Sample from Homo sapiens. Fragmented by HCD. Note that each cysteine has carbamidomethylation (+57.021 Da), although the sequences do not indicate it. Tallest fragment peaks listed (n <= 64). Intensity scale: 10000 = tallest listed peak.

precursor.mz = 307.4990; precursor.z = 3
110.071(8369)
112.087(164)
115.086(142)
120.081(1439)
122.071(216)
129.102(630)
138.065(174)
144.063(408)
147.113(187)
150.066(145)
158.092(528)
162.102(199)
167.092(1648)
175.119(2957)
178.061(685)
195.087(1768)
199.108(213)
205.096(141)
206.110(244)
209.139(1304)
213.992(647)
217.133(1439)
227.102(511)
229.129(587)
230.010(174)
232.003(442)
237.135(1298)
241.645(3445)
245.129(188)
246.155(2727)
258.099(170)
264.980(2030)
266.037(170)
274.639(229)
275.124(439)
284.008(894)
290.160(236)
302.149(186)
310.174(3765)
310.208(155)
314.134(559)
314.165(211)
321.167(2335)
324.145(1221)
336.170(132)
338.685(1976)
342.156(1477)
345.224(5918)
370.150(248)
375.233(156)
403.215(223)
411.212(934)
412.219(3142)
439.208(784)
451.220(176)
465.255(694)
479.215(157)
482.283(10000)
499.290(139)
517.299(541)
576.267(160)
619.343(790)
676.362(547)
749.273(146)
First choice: PFGHHVAR, almost certain, 99%
Mods: none
Theoretical neutral mass: 919.4777 Da
Explained intensity: 80%
Protein: Nucleolar protein 9 (NOP9, Q86U38)
Species: Homo sapiens
Measured neutral mass: 919.475 Da
Order not fixed by the main ion series: none
Peak labels: 110.071 is imm. H | 112.087 is imm. R-NH3 | 120.081 is imm. F | 158.092 is y1-NH3 | 167.092 is int GH-CO | 175.119 is y1 | 195.087 is int GH | 205.096 is int FG | 209.139 is int HV-CO | 217.133 is a2 | 229.129 is y2-NH3 | 237.135 is int HV | 241.645 is y4^2+ | 245.129 is b2 | 246.155 is y2 | 275.124 is int HH | 302.149 is b3 | 310.174 is y5^2+ | 338.685 is y6^2+ | 342.156 is int FGH | 345.224 is y3 | 411.212 is a4 | 412.219 is y7^2+ | 439.208 is b4 | 465.255 is y4-NH3 | 479.215 is int FGHH | 482.283 is y4 | 576.267 is b5 | 619.343 is y5 | 676.362 is y6